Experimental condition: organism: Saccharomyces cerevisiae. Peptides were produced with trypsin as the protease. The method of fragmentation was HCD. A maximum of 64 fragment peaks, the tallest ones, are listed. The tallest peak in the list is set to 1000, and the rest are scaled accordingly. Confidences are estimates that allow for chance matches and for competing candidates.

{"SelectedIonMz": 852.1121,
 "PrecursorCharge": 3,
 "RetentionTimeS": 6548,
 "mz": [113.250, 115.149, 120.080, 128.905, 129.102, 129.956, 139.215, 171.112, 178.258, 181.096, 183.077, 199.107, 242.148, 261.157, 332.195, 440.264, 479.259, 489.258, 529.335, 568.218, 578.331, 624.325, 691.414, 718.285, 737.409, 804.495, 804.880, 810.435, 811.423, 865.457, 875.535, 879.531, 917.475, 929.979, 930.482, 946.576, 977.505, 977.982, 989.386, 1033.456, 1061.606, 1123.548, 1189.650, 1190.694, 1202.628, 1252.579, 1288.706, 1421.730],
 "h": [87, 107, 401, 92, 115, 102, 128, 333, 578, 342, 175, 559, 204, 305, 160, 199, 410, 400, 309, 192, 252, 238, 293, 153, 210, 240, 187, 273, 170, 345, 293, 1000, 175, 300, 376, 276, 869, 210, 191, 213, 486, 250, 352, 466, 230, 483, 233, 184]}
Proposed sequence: ELHLMLQEEELQDAALLVFANK (high, 98%)
Modifications: none
Elemental formula: C114H184N28O36S
Calculated mass: 2553.3149 Da
Backbone bonds with an ion: 15 of 21
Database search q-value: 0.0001
Fragment ions: 120.080: imm F | 129.102: y1-H2O | 261.157: y2 | 332.195: y3 | 479.259: y4 | 578.331: y5 | 624.325: b5 | 691.414: y6 | 737.409: b6 | 804.495: y7 | 804.880: b13^2 | 865.457: b7 | 875.535: y8 | 946.576: y9 | 1061.606: y10 | 1123.548: b9 | 1189.650: y11 | 1252.579: b10